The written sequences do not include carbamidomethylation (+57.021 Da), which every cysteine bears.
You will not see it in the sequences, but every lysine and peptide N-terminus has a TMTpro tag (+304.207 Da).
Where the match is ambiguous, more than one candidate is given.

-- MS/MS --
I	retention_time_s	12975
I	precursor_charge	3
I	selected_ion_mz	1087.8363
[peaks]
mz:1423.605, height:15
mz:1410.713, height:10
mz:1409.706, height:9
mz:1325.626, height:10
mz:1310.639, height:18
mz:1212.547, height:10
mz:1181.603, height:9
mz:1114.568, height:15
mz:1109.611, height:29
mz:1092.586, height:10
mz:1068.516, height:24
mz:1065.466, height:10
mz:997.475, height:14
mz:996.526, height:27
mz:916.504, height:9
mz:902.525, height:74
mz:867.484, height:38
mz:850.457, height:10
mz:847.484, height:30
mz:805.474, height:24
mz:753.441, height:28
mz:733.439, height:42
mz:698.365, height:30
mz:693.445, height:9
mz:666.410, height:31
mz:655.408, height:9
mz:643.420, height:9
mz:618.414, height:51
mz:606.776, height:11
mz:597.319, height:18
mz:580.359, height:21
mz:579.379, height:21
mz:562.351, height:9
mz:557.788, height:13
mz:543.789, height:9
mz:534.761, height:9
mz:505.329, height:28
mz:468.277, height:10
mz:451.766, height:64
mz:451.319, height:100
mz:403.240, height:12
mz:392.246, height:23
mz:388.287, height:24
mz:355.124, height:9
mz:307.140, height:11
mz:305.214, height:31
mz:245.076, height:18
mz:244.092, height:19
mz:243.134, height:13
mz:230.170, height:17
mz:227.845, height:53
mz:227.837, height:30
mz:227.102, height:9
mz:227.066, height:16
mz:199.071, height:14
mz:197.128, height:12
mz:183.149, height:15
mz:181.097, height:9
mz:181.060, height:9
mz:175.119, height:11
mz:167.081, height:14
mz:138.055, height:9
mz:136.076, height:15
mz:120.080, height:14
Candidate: SLIDNS(ph)S(ph)EIEDEDQILENSSQK (0.99)
Modified residues: phosphorylation on S6 and phosphorylation on S7; Cleavages seen: 13 of 21; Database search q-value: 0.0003; Protein match: Fanconi-associated nuclease 1 (FAN1, Q9Y2M0); Taxon: Homo sapiens; Neutral mass: 3260.487 Da; Order not shown by the fragments: S6-I9, E10-I15
Peaks accounted for:
227.066,internal ED-H2O
243.134,internal EI
244.092,internal DQ
245.076,internal ED
305.214,intact tag
392.246,b1
451.319,y1
505.329,b2
562.351,y2-NH3
579.379,y2
618.414,b3
666.410,y3
733.439,b4
753.441,y4
847.484,b5
850.457,y5-NH3
867.484,y5
916.504,b6-H3PO4
996.526,y6
1092.586,y7-NH3
1109.611,y7
1212.547,b8-H3PO4
1325.626,b9-H3PO4
1423.605,b9

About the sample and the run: Biological source: Homo sapiens. The proteins were cleaved with trypsin. Method used for fragmentation: HCD.